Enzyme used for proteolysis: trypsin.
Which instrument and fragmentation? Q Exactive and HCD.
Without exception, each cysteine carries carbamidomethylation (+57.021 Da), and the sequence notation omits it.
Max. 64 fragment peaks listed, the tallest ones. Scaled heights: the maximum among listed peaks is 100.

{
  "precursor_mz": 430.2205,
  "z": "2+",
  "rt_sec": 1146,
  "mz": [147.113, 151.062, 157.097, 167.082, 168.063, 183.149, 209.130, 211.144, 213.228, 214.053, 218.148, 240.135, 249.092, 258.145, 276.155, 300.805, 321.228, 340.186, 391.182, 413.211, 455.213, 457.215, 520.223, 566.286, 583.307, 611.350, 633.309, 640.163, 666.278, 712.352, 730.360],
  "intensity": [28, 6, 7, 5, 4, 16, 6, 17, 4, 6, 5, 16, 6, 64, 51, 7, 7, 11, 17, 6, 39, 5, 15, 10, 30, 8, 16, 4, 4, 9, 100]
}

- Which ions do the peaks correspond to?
  147.113 y1+, 276.155 y2+, 413.211 y3+, 611.350 y5+, 249.092 b2+, 258.145 y2-H2O+

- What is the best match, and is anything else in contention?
  TM(ox)VVHEK
Confidence: 0.98
Probably co-isolated: KPLEDEK (2+), giving 391.182 y3+, 520.223 y4+, 583.307 b5+, 633.309 y5+, 712.352 b6+, 730.360 y6+